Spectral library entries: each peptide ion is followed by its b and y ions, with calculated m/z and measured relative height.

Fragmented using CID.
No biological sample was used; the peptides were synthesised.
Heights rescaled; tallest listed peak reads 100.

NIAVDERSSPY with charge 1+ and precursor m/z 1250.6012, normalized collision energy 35
609.30; 15 y5
738.34; 100 y6
798.41; 8 b7
853.37; 4 y7
885.44; 4 b8
952.44; 2 y8
972.47; 9 b9
1023.47; 3 y9
1069.53; 10 b10
1136.56; 3 y10

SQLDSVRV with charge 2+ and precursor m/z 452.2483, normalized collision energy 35
216.10; 57 b2
274.19; 7 y2
329.18; 20 b3
373.26; 5 y3
393.71; 30 b7++
408.73; 4 y7++
444.21; 63 b4
460.29; 10 y4
531.24; 3 b5
575.31; 48 y5
630.31; 3 b6
688.40; 100 y6
786.41; 3 b7

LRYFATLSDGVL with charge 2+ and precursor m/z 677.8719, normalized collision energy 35
270.19; 2 b2
433.26; 2 b3
490.25; 10 y5
534.28; 1 b9++
562.79; 13 b10++
580.32; 6 b4
603.33; 95 y6
612.32; 100 b11++
621.33; 17 y11++
651.36; 10 b5
704.38; 4 y7
752.41; 9 b6
775.42; 2 y8
865.49; 21 b7
922.49; 2 y9
952.53; 7 b8
1067.55; 6 b9
1085.55; 2 y10
1124.57; 14 b10
1223.64; 3 b11

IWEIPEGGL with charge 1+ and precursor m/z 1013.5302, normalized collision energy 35
429.21; 5 b3
472.24; 100 y5
542.30; 4 b4
585.32; 12 y6
639.35; 2 b5
714.37; 4 y7
768.39; 3 b6
825.41; 8 b7
882.44; 10 b8
900.45; 2 y8